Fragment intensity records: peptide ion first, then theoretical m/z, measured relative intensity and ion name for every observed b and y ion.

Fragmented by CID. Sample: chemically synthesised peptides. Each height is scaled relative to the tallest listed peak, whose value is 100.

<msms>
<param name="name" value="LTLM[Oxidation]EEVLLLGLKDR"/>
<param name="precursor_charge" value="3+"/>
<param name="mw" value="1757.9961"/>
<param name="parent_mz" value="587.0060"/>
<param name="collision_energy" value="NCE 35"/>
<productMz>1058.580 945.496 927.599 823.463 814.515 792.949 772.939 716.397 701.430 642.880 578.358 531.325 513.837 475.258 464.303 418.241 215.139</productMz>
<rel>1 2 2 35 6 2 100 37 3 10 4 2 3 1 2 1 6</rel>
<assignment>"b9" "b8" "y8" "y14++" "y7" "b14++" "y13++" "y12++" "y6" "y11++" "y10++" "y4" "y9++" "b4" "y8++" "y3" "b2"</assignment>
</msms>

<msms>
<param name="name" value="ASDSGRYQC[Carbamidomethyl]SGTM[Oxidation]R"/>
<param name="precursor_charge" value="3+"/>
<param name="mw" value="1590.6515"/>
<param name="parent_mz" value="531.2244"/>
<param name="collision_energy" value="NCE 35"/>
<productMz>865.380 760.814 737.321 727.286 717.298 709.277 659.785 616.269 587.758 585.236 574.258 567.255 556.725 513.209 509.708 480.223 433.194 428.176 423.202 364.147 361.135 274.103 159.076</productMz>
<rel>2 14 1 8 100 7 34 27 3 1 2 11 5 9 7 9 8 1 2 3 5 2 3</rel>
<assignment>"b8" "y13++" "b7" "y6" "y12++" "b13++" "y11++" "y10++" "y9++" "b11++" "b6" "y5" "b10++" "b9++" "y8++" "y4" "b8++" "y7++" "y3" "y6++" "b4" "b3" "b2"</assignment>
</msms>

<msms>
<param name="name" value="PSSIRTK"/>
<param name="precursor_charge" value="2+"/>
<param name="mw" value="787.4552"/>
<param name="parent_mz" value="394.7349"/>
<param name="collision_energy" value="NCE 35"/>
<productMz>691.410 642.357 604.378 541.309 517.346 404.262 346.208 321.682 302.692 272.124 271.158 248.160 185.092 147.113</productMz>
<rel>77 11 100 6 19 9 15 6 5 4 2 4 29 5</rel>
<assignment>"y6" "b6" "y5" "b5" "y4" "y3" "y6++" "b6++" "y5++" "b3" "b5++" "y2" "b2" "y1"</assignment>
</msms>

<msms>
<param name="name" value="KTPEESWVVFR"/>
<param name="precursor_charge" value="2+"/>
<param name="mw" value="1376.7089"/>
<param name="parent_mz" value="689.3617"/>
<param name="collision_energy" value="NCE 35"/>
<productMz>1249.621 1203.604 1148.573 1056.536 1051.521 957.468 922.478 858.399 793.436 706.404 672.320 625.314 585.288 574.790 520.324 421.256 322.187 230.150</productMz>
<rel>16 1 100 2 4 2 12 1 12 6 3 55 2 71 5 6 3 5</rel>
<assignment>"y10" "b10" "y9" "b9" "y8" "b8" "y7" "b7" "y6" "y5" "b6" "y10++" "b5" "y9++" "y4" "y3" "y2" "b2"</assignment>
</msms>

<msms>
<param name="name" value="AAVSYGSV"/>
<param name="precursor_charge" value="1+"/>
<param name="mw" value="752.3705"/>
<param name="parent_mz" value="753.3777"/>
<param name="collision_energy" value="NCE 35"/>
<productMz>682.341 636.299 611.304 549.267 512.235 492.245 425.203 329.182 262.140 242.150</productMz>
<rel>5 100 31 31 59 39 27 4 3 1</rel>
<assignment>"y7" "b7" "y6" "b6" "y5" "b5" "y4" "b4" "y3" "b3"</assignment>
</msms>